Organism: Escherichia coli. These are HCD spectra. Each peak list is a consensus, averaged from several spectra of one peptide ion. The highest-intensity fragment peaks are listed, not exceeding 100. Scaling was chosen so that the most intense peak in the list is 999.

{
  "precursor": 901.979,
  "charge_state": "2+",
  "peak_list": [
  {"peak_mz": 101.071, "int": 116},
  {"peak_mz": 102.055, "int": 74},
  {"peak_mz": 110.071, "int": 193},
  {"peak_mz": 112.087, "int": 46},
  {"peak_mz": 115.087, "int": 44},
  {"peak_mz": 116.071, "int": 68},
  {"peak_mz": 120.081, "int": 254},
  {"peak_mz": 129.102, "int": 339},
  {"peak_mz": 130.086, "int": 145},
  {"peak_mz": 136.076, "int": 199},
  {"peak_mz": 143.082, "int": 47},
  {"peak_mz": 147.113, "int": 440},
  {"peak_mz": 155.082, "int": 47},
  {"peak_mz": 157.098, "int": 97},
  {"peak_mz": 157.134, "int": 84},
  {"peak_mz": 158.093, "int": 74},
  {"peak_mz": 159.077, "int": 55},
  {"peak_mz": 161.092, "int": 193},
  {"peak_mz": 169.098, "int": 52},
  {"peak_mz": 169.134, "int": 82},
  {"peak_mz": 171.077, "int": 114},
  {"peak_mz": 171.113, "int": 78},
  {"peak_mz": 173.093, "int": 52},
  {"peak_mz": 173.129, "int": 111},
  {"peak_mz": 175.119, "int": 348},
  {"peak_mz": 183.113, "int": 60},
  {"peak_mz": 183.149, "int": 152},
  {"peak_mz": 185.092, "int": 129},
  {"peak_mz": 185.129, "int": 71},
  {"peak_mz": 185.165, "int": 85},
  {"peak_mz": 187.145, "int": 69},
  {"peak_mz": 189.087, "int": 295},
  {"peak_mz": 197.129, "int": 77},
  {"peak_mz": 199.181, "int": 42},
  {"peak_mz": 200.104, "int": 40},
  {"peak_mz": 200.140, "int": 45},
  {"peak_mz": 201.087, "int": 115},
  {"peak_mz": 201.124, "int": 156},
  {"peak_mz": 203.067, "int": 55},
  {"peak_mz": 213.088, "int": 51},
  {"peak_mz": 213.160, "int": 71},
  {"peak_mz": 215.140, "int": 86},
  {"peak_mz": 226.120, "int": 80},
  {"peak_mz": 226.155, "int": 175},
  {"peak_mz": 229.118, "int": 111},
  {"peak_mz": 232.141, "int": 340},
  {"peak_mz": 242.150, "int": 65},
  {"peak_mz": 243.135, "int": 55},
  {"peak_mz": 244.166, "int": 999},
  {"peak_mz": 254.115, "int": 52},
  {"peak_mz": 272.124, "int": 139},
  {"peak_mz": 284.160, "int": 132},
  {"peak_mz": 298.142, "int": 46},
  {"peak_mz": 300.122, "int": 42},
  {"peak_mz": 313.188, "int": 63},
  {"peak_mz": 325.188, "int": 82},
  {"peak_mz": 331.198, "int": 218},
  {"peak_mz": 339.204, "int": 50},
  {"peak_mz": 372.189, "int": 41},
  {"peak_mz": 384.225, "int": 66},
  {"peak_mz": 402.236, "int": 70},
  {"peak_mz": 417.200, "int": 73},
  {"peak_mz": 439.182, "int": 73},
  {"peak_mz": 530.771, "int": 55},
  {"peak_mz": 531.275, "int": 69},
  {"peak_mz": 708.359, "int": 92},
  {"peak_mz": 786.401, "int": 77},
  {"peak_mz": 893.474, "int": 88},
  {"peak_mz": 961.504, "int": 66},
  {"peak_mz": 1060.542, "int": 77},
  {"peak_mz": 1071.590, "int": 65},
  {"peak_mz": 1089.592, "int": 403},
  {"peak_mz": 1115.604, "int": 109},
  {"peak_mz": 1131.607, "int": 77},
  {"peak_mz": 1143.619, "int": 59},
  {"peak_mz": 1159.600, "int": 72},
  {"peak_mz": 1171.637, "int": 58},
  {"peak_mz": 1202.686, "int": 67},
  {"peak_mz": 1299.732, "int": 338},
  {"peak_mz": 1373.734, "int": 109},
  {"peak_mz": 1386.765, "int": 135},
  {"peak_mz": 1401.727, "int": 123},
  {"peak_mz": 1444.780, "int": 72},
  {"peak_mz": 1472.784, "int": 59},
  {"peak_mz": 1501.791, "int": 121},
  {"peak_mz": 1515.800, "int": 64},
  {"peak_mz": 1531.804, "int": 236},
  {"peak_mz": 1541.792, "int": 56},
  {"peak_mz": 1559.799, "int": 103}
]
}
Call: TSLDSPLPVQVLEASPK with a sodium ion in place of a proton (+21.982 Da); the site is not settled - 0.99
Protein's organism: Escherichia coli
Peak labels:
Q immonium: 101.071
y1-H2O+: 129.102
y1-NH3+: 130.086
y1+: 147.113
internal SP-CO: 157.098
internal AS: 159.077
a2+: 161.092
internal PV-CO: 169.134
b2-H2O+: 171.077
internal SL-CO: 173.129
internal SL-H2O: 183.113
internal SP: 185.092
internal VL-CO: 185.165
b2+: 189.087
internal PV: 197.129
internal SL: 201.124
internal DS: 203.067
internal VL: 213.160
y2-H2O+: 226.155
internal LD: 229.118
y2+: 244.166
b3-H2O+: 284.160
internal DSP: 300.122
y3-H2O+: 313.188
internal PVQ: 325.188
y3+: 331.198
y4-H2O+: 384.225
y4+: 402.236
b4+: 417.200
y8+: 893.474
y10-H2O+: 1071.590
y10+: 1089.592
y11+: 1202.686
y12+: 1299.732
a13+: 1373.734
y13+: 1386.765
b13+: 1401.727
y14+: 1501.791
a15+: 1531.804
b15-H2O+: 1541.792
b15+: 1559.799